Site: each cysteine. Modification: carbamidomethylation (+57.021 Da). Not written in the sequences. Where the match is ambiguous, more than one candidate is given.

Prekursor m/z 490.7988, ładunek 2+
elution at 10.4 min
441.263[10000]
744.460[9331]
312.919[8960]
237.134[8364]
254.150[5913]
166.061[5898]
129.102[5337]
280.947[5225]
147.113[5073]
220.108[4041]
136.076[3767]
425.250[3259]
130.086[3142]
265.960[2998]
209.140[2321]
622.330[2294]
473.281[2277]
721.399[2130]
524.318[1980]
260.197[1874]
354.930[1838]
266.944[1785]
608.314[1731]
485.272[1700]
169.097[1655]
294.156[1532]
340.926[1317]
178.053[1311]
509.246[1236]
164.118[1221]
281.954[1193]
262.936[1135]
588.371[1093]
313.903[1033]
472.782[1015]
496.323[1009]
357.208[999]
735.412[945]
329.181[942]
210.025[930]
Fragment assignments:
y1-H2O 129.10
y1-NH3 130.09
y1 147.11
a2 209.14
b2 237.13
y2 260.20
b3 294.16
int. SQL 329.18
y8++ 441.26
y5 588.37
b6 608.31
b7 721.40
y7 744.46
Top hit: VHGVSQLIK (prob. 99%)
PTMs: none; Precursor mass error: +1.6 ppm; Bond coverage: 7 of 8; Source protein: Leucine carboxyl methyltransferase 1 (LCMT1, Q9UIC8); Order not fixed by the main ion series: S5-Q6

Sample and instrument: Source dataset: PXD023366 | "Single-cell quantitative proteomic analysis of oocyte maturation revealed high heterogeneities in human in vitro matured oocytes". Organism of origin: Homo sapiens. The sample: material: oocyte (single cell); time: metaphase II; treatment: in vitro maturation. The enzyme used for digestion was trypsin. Acquisition details: instrument Q Exactive HF, fragmentation HCD.